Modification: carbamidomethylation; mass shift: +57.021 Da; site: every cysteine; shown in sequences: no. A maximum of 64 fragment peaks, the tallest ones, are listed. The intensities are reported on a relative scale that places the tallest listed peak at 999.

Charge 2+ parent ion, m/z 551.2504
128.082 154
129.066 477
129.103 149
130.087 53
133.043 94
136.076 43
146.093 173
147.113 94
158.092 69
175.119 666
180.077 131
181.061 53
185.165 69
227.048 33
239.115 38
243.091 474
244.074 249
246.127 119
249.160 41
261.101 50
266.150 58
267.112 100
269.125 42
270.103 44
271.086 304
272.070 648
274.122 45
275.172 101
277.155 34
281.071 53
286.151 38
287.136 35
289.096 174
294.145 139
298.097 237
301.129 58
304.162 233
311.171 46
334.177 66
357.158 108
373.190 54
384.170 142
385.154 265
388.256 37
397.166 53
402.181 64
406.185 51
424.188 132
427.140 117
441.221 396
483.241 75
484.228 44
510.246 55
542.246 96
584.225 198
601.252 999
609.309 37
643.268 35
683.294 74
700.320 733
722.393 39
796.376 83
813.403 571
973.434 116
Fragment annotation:
* 133.043 = immonium C(cam)
* 158.092 = y1-NH3+
* 175.119 = y1+
* 246.127 = int. CL-CO
* 261.101 = a2+
* 270.103 = int. CH-CO
* 271.086 = b2-H2O+
* 272.070 = b2-NH3+
* 274.122 = int. CL
* 286.151 = y2-H2O+
* 287.136 = y2-NH3+
* 289.096 = b2+
* 298.097 = int. CH
* 301.129 = y4++
* 304.162 = y2+
* 373.190 = int. CLV
* 384.170 = b3-H2O+
* 385.154 = b3-NH3+
* 397.166 = int. VCH
* 402.181 = b3+
* 427.140 = int. CHE
* 441.221 = y3+
* 483.241 = b4-H2O+
* 484.228 = b4-NH3+
* 510.246 = int. LVCH
* 542.246 = precursor-H2O++
* 584.225 = y4-NH3+
* 601.252 = y4+
* 643.268 = b5-H2O+
* 683.294 = y5-NH3+
* 700.320 = y5+
* 796.376 = y6-NH3+
* 813.403 = y6+
* 973.434 = y7+
Best match: QCLVCHER
Posterior probability: 99%
Mods: only the fixed ones; Formula: C43H72N16O14S2; Calculated monoisotopic mass: 1100.4855 Da; Bond coverage: 7 of 7; Protein: Transcriptional repressor NrdR (nrdR, B4EU17); Species: Proteus mirabilis; Residues whose order the peaks leave open: none

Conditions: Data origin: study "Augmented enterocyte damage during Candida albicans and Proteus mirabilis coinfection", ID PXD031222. The study covers Candida albicans and Proteus mirabilis HI4320. Digestion protease: trypsin. Acquisition instrument: Q Exactive HF.